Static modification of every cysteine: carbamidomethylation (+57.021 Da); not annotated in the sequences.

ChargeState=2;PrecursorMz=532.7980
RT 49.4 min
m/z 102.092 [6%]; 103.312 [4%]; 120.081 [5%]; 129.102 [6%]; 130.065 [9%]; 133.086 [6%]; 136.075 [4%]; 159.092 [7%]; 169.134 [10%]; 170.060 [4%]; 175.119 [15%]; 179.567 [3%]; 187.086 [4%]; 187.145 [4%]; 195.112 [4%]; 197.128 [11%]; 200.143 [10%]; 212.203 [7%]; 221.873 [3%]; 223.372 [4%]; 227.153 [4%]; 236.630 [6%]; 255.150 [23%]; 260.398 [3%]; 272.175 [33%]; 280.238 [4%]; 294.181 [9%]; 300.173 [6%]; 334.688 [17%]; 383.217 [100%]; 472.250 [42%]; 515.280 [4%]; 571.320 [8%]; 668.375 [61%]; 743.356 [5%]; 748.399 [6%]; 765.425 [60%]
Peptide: WLPPVPAER
Match confidence: 0.99
Alternatives: none found
Chemical formula: C51H77N13O12
Share of listed intensity explained: 76%
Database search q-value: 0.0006
Observed mass: 1063.581 Da
Order not shown by the fragments: W1-L2, P6-E8
What each peak is: W immonium at 159.092, int PV-CO at 169.134, y1 at 175.119, int PP at 195.112, int PV at 197.128, y4(2+) at 236.630, a2 at 272.175, int PPV at 294.181, b2 at 300.173, y6(2+) at 334.688, y7(2+) at 383.217, y4 at 472.250, y5 at 571.320, y6 at 668.375, y7-NH3 at 748.399, y7 at 765.425

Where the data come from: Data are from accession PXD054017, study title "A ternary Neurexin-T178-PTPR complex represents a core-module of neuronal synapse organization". Organisms in this study: Mus musculus and Rattus norvegicus. Digestion of the proteins employed trypsin.